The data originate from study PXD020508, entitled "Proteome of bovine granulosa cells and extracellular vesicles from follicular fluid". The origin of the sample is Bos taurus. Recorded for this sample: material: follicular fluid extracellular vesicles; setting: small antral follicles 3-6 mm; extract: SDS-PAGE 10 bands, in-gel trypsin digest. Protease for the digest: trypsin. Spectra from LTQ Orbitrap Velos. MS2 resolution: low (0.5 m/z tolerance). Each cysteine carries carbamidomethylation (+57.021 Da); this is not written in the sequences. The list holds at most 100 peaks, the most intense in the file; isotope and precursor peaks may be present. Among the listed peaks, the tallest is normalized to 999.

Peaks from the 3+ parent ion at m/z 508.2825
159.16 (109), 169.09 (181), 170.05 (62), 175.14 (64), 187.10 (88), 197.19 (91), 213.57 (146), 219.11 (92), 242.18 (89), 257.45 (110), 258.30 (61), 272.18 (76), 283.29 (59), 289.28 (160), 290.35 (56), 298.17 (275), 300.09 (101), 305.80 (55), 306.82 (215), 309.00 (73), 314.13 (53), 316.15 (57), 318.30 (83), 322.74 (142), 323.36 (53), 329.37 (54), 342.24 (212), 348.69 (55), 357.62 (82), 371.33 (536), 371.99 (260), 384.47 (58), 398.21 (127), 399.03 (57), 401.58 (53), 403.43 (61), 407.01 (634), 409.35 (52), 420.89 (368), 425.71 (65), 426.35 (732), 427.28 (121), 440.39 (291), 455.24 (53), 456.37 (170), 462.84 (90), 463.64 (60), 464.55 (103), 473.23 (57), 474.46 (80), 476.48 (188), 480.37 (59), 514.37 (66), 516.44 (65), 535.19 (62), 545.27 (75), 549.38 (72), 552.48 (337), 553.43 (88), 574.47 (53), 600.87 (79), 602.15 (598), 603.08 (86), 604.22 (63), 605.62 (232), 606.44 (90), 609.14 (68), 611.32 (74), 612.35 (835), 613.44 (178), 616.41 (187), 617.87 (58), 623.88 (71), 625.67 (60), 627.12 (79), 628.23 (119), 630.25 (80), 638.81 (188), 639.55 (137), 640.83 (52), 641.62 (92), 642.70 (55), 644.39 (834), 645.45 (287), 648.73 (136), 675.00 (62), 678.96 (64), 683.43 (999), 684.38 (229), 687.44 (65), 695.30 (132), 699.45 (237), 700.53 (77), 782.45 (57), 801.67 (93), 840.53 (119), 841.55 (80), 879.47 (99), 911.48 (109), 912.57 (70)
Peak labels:
175.14	y1+ +R
289.28	y2+ +N
426.35	y3+ +H
612.35	y4+ +W
306.82	y4++
683.43	y5+ +A
342.24	y5++
782.45	y6+ +V
879.47	y7+ +P
440.39	y7++
403.43	b3+ +FVR
516.44	b4+ +I
644.39	b5+ +Q
322.74	b5++
371.33	b6++ +P
840.53	b7+ +V
420.89	b7++
456.37	b8++ +A
549.38	b9++ +W
675.00	b11++ +HN
272.18	y2-NH3+
159.16	imm. W
427.28	y3+ M+1
613.44	y4+ M+1
645.45	b5+ M+1
684.38	y5+ M+1
841.55	b7+ M+1
What it could be:
1. FVRIQPVAWHNR 99%
Precursor error: -4.0 ppm
Explained intensity: 47%
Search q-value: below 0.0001
Source protein: Lactadherin (MFGE8, Q95114)
Taxon: Bos taurus
Precursor neutral mass: 1521.826 Da
Order not shown by the fragments: F1-R3